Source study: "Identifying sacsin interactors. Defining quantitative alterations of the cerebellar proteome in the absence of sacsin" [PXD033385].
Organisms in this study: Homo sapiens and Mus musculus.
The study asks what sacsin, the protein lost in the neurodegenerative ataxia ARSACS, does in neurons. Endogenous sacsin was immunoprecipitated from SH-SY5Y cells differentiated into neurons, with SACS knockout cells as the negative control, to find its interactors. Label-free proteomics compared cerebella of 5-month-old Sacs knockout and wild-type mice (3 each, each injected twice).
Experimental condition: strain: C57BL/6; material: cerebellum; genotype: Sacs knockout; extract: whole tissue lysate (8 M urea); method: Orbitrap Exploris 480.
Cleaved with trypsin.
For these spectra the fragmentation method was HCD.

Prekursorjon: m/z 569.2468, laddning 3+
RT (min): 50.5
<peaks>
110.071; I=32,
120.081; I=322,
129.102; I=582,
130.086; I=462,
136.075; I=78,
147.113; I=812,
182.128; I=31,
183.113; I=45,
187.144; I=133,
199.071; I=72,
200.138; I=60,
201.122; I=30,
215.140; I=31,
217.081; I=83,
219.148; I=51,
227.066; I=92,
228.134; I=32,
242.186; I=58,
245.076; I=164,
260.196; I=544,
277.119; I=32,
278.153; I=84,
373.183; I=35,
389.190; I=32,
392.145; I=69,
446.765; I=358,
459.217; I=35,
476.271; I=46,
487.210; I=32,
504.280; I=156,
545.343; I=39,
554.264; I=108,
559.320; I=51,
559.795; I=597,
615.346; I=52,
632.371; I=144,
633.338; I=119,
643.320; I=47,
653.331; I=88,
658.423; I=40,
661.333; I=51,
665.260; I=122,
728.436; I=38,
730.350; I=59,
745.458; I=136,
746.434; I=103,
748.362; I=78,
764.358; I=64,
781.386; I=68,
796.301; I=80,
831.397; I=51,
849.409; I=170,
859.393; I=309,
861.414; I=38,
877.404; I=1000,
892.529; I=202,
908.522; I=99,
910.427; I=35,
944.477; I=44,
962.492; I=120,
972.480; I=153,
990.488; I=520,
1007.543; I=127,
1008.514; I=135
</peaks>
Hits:
1) KMEM[+15.9949]EMEQVFEMK | 70%
2) KM[+15.9949]EMEMEQVFEMK | 25%
Precursor neutral mass: 1704.719 Da
Interpreted peaks (top candidate): 147.113 y1; 129.102 y1-18; 130.086 y1-17; 120.081 imm(F); 665.260 b5; 554.264 y4; 653.331 y5; 278.153 y2; 796.301 b6; 781.386 y6; 764.358 y6-17; 910.427 y7; 389.190 b3